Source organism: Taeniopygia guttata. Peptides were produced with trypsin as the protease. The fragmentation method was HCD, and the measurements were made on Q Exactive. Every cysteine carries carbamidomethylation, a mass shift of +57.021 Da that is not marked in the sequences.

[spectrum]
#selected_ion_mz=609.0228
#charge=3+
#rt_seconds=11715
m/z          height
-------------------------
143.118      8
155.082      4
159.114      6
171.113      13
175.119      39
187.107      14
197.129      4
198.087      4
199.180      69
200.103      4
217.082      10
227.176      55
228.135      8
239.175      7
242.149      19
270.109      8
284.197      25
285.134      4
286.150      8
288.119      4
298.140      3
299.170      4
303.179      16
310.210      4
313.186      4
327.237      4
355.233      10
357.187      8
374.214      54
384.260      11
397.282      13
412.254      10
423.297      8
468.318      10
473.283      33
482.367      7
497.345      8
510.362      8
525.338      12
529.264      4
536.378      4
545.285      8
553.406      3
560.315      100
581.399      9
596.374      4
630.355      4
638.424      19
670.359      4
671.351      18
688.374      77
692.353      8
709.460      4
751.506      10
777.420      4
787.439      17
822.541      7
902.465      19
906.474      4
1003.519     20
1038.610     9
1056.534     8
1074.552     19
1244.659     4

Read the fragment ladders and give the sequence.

In neutral form, the 3+ precursor at m/z 609.0228 has a mass of 1824.047 Da.

y series (read from the C-terminus; start 19.018, water plus a proton):
y1 175.119: +156.101 = R
y2 303.179: +128.060 = Q
y3 374.214: +71.035 = A
y4 473.283: +99.069 = V
y5 560.315: +87.032 = S
y6 688.374: +128.059 = Q
y7 787.439: +99.065 = V
y8 902.465: +115.026 = D
y9 1003.519: +101.054 = T
y10 1074.552: +71.033 = A
y12 1244.659: +170.107 = perhaps A + V, or G + L/I (order unknown)
Between the last y ion and the whole peptide (MH+): 580.39 = a stretch that the mass alone does not identify

b series, read from the N-terminus, beginning at a proton (1.007):
b2 227.176: +226.169 = a gap consistent with L/I + L/I
b4 397.282: +170.106 = perhaps A + V, or G + L/I (order unknown)
b5 510.362: +113.080 = L/I
b6 581.399: +71.037 = A
b7 638.424: +57.025 = G
b8 751.506: +113.082 = L/I
b9 822.541: +71.035 = A
b11 1038.610: +216.069 = perhaps D + T, or E + S (order unknown)

Combined: [226.169 Da][170.106 Da]LAGLATDVQSVAQR. These steps give only the mass of each gap. L = Leu or Ile.

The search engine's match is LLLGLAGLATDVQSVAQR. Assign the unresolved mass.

LL accounts for the 226.169 gap (calc. 226.168).
LG accounts for the 170.106 gap (calc. 170.106).
Whole peptide: calculated 1824.047 Da, measured 1824.047.

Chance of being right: 99%
What each peak is: y5 at 560.315; y6 at 688.374; a2 at 199.180; b2 at 227.176; y3 at 374.214; y1 at 175.119; y4 at 473.283; LLG internal at 284.197; y9 at 1003.519; b7 at 638.424; y8 at 902.465; y10 at 1074.552; GLA internal at 242.149; y6-NH3 at 671.351; y7 at 787.439; y2 at 303.179; SV internal at 187.107; b4 at 397.282; LG internal at 171.113; LGLA internal at 355.233; b8 at 751.506; TD internal at 217.082; b11 at 1038.610; b6 at 581.399; VQ internal at 228.135; y2-NH3 at 286.150; ATD-H2O internal at 270.109; LG-CO internal at 143.118; y3-NH3 at 357.187; y10-H2O at 1056.534; b5 at 510.362; a5 at 482.367; b9 at 822.541; SV-CO internal at 159.114; AQ internal at 200.103; y10-NH3^2 at 529.264; y6-H2O at 670.359; VAQ internal at 299.170; AGLA internal at 313.186; y12 at 1244.659; ATD internal at 288.119; a6 at 553.406